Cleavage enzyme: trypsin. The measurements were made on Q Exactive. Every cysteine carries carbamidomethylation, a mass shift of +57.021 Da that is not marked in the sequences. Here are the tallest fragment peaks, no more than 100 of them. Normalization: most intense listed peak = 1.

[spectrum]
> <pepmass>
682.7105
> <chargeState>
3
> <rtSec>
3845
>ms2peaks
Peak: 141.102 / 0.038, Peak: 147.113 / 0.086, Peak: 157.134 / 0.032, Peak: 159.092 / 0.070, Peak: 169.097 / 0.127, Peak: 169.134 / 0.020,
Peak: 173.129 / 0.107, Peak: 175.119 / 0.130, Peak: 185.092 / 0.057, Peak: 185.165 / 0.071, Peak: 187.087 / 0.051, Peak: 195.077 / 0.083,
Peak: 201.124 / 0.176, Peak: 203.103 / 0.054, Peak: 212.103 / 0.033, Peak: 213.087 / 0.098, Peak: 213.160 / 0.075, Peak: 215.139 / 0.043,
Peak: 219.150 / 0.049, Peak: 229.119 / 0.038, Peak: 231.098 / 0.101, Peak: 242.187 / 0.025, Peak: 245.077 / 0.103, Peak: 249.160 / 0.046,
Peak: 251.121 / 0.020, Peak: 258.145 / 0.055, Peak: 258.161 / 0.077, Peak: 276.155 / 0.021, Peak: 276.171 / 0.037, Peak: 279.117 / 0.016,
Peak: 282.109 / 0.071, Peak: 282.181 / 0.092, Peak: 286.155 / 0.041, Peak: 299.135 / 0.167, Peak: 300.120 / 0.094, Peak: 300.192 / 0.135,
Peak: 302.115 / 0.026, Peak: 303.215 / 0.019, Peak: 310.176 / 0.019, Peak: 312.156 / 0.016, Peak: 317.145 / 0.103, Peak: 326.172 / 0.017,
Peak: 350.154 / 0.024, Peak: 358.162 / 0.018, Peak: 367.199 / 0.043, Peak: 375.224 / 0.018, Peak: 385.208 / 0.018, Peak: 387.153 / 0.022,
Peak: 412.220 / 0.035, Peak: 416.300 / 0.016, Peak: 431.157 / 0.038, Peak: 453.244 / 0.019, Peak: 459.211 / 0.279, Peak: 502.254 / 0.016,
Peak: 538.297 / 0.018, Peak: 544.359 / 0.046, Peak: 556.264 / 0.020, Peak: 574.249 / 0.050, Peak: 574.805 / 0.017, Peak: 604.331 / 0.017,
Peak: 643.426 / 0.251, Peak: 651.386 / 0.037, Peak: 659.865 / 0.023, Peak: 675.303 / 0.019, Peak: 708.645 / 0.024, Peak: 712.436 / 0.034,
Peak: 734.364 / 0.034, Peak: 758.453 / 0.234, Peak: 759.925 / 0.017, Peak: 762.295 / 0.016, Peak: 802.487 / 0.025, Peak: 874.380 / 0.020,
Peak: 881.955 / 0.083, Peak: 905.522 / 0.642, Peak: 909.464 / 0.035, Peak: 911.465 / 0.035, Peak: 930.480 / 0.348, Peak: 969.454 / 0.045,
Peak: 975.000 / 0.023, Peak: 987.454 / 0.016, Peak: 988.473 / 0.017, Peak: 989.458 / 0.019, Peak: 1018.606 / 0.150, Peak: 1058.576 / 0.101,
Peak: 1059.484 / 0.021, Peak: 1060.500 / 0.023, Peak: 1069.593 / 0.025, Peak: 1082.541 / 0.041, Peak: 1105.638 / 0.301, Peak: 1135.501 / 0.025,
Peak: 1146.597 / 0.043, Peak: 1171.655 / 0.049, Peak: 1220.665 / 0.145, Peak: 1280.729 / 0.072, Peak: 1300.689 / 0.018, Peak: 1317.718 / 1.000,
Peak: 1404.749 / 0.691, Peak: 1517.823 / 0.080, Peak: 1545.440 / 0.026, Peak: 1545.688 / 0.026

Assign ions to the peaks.
175.119 [y1+ +R], 303.215 [y2+ +K], 416.300 [y3+ +I], 544.359 [y4+ +Q], 643.426 [y5+ +V], 758.453 [y6+ +D], 905.522 [y7+ +F], 1018.606 [y8+ +I], 1105.638 [y9+ +S], 1220.665 [y10+ +D], 1317.718 [y11+ +P], 1404.749 [y12+ +S], 1517.823 [y13+ +I], 317.145 [b3+ +TQS], 1300.689 [y11-NH3+], 212.103 [b2-H2O+], 213.087 [b2-NH3+], 299.135 [b3-H2O+], 300.120 [b3-NH3+], 412.220 [b4-H2O+], 173.129 [int(SI-CO)], 185.092 [int(SP)], 185.165 [int(IV-CO)], 201.124 [int(SI)], 213.160 [int(IV)], 242.187 [int(IK)], 282.181 [int(SIV-H2O)], 300.192 [int(SIV)], 387.153 [int(SPDS)], 675.303 [int(PDSIFD)]

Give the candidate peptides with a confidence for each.
TQSIVISPDSIFDVQIKR (99%)

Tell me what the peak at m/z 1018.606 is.
m/z: 1018.606 | Ion: y8+ | Description: the last 8 residues (IFDVQIKR), charge 1+

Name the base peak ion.
The annotation at m/z 1317.718 is y11+, which stands for the last 11 residues (PDSIFDVQIKR), charge 1+.

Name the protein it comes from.
Alpha-1,4 glucan phosphorylase (glgP, A0A0B7H314, Treponema phagedenis), residues 529 to 546.

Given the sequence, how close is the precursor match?
From the calculated m/z, 682.7125, an error of -2.9 ppm follows.